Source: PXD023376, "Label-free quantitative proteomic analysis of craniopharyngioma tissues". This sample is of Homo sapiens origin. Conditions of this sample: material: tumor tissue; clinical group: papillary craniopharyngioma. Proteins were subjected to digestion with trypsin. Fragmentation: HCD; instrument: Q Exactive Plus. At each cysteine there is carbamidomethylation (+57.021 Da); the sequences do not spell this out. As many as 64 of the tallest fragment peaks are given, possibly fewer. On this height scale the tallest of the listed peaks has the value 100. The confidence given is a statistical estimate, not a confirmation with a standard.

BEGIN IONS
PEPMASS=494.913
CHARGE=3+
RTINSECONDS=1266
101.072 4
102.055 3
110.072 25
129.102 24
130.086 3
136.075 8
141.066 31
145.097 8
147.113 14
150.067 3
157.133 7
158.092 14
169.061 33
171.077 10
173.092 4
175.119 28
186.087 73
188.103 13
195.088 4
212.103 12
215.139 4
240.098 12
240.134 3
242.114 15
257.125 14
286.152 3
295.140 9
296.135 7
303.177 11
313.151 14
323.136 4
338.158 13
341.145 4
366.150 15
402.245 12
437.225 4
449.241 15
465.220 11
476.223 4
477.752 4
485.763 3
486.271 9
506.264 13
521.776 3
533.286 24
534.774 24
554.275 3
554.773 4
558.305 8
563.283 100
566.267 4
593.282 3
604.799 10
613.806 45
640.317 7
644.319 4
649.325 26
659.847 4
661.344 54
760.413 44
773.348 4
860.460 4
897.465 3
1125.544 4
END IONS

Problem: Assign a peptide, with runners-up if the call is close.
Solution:
1. ANATGGGGHVQMVQR (firm)

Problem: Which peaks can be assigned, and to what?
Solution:
Imm-Q 101.072
Imm-H 110.072
AT-CO internal 145.097
a2 158.092
b2-NH3 169.061
AT internal 173.092
y1 175.119
b2 186.087
GH internal 195.088
b3-NH3 240.098
b3 257.125
y2-NH3 286.152
y2 303.177
b4-NH3 341.145
y3 402.245
y7^2 449.241
y8^2 477.752
y9^2 506.264
y4 533.286
y10^2 534.774
y11-NH3^2 554.773
y11^2 563.283
y12-H2O^2 604.799
y12^2 613.806
y13-H2O^2 640.317
y5-NH3 644.319
y13^2 649.325
y5 661.344
y6 760.413
y7 897.465